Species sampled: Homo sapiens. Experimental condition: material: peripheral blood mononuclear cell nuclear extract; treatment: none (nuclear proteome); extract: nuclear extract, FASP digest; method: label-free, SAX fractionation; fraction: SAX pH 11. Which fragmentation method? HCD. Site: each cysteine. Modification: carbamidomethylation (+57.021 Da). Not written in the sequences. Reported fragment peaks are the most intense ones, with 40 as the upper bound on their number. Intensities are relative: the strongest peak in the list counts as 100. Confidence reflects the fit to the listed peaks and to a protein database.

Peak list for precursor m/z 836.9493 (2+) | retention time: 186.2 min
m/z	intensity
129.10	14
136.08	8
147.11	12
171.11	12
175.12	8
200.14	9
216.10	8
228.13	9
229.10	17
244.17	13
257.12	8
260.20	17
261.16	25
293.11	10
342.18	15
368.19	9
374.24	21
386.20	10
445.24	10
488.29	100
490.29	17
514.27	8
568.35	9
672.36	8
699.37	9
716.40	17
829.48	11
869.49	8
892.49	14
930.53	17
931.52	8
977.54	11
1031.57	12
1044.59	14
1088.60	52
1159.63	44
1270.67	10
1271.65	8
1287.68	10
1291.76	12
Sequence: LGSQQAGTTLNLDLGGK (confidence 0.99)
Molecular formula: C70H121N21O26; Precursor error: +2.9 ppm; Intensity explained: 52%; Cleavages seen: 11 of 16; Species: Homo sapiens
Fragment annotation: 1088.60 is y11, 1159.63 is y12, 261.16 is y3, 374.24 is y4, 716.40 is y7, 930.53 is y9, 129.10 is y1-H2O, 171.11 is b2, 1031.57 is y10, 147.11 is y1, 829.48 is y8, 1270.67 is y13-NH3, 386.20 is b4, 1287.68 is y13, 200.14 is int LN-CO, 368.19 is b4-H2O, 699.37 is y7-NH3, 228.13 is int LN, 216.10 is int SQ, 514.27 is b5, 257.12 is int QQ